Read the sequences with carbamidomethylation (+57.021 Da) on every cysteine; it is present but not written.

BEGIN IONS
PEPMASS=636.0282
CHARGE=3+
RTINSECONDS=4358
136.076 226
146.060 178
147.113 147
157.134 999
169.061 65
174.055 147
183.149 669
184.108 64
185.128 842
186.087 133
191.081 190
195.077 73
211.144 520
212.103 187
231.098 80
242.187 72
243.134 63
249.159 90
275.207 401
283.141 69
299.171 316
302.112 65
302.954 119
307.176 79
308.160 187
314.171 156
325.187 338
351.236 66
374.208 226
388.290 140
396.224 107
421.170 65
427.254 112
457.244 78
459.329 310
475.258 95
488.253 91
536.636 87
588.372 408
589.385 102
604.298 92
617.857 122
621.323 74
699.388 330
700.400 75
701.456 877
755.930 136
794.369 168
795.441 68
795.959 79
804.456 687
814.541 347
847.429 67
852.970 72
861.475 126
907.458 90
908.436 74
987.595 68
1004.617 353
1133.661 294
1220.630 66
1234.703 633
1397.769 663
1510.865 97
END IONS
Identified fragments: 147.11 y1 +K | 275.21 y2 +K | 388.29 y3 +I | 459.33 y4 +A | 588.37 y5 +E | 701.46 y6 +L | 814.54 y7 +I | 1004.62 y8 +W[Trp->Kynurenin] | 1133.66 y9 +E | 1234.70 y10 +T | 617.86 y10++ | 1397.77 y11 +Y | 699.39 y11++ | 1510.87 y12 +L | 755.93 y12++ | 804.46 y13++ +P | 536.64 y13+++ | 861.48 y14++ +N | 185.13 b2 +LA | 299.17 b3 +N | 396.22 b4 +P | 987.60 y8-NH3 | 852.97 y14-NH3++ | 157.13 a2 | 183.15 int(PL-CO) | 184.11 int(NP-CO) | 186.09 int(AN) | 211.14 int(PL) | 212.10 int(NP) | 231.10 int(TE) | 242.19 int(IK) | 243.13 int(LE) | 283.14 int(ANP) | 314.17 int(LEA) | 325.19 int(NPL) | 374.21 int(PLY) | 421.17 int(TEW[Trp->Kynurenin]) | 427.25 int(ILEA) | 475.26 int(PLYT) | 488.25 int(NPLY) | 604.30 int(PLYTE) | 794.37 int(PLYTEW[Trp->Kynurenin]) | 136.08 Imm-Y
Rank 1: LANPLYTEW[Trp->Kynurenin]ILEAIKK 90%
PTMs: oxidation to kynurenine on W9
Molecular formula: C90H144N20O25
Monoisotopic mass: 1905.0612 Da
Backbone bonds with an ion: 14 of 15
Source protein: Histone acetyltransferase KAT6A (KAT6A, Q92794)
Organism: Homo sapiens
Precursor neutral mass: 1905.063 Da
Residues whose order the peaks leave open: L1-A2

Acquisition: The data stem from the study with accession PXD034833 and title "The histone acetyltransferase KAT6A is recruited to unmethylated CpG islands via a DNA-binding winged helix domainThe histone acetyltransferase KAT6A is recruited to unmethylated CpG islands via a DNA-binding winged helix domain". organism=Homo sapiens. Sample conditions: strain: HEK293; material: cells; extract: FLAG immunoprecipitation. Digestion of the proteins employed trypsin. Spectra were recorded on Q Exactive HF using HCD fragmentation.